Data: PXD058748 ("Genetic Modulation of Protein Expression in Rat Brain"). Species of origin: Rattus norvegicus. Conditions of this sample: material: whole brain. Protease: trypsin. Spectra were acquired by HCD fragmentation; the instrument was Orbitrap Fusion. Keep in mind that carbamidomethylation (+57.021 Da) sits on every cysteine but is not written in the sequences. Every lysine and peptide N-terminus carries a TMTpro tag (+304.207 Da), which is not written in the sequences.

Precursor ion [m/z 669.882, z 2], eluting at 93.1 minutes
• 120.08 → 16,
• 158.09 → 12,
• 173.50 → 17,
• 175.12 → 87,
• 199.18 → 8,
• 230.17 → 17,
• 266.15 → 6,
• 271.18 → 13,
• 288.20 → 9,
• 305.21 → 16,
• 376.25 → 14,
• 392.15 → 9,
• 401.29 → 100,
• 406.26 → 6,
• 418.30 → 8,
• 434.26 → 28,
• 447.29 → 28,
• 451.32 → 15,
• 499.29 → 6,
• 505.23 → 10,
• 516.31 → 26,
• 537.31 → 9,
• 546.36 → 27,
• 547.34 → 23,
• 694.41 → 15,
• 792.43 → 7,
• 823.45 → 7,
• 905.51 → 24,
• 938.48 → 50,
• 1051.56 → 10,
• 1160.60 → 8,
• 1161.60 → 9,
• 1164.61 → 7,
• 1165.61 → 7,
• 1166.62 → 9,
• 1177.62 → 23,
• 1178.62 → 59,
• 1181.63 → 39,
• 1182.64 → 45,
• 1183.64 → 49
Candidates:
- ELFEDLLR 99%
Elemental formula: C55[13C]7H100N12[15N]2O18
Calculated monoisotopic mass: 1337.7516 Da
Share of listed intensity explained: 54%
Bonds covered: 7 of 7
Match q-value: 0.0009
Marked peaks: 175.12 -> y1 +R | 288.20 -> y2 +L | 401.29 -> y3 +L | 516.31 -> y4 +D | 792.43 -> y6 +FE | 905.51 -> y7 +L | 434.26 -> b1 +E | 547.34 -> b2 +L | 694.41 -> b3 +F | 823.45 -> b4 +E | 938.48 -> b5 +D | 1051.56 -> b6 +L | 158.09 -> y1-NH3 | 271.18 -> y2-NH3 | 499.29 -> y4-NH3 | 406.26 -> a1 | 392.15 -> int(FED) | 505.23 -> int(LFED) | 120.08 -> immonium F | 305.21 -> tag ion